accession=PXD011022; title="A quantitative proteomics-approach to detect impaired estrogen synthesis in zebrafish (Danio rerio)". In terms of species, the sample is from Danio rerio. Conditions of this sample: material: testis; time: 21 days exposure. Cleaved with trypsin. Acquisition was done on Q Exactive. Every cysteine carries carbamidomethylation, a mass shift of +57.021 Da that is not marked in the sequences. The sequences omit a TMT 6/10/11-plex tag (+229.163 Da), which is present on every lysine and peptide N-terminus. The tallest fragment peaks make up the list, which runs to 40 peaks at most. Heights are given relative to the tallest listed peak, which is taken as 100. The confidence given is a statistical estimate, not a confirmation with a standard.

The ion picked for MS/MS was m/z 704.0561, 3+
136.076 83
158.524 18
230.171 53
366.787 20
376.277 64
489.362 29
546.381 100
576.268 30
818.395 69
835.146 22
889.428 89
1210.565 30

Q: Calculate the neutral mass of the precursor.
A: The m/z less the proton mass (1.00728), all multiplied by 3, is 2109.146 Da.

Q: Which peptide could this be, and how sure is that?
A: EGCLEAYTGIIQGLK
Confidence: 0.99
Alternatives: nothing close

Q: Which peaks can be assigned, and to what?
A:
546.38  y3
889.43  b6
136.08  imm. Y
818.40  b5
376.28  y1
230.17  intact tag
576.27  b3
1210.57  b9
489.36  y2

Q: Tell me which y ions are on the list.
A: y1, y2 and y3.

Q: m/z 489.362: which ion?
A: Peak at m/z 489.362, assigned y2: the last 2 residues (LK), charge 1+.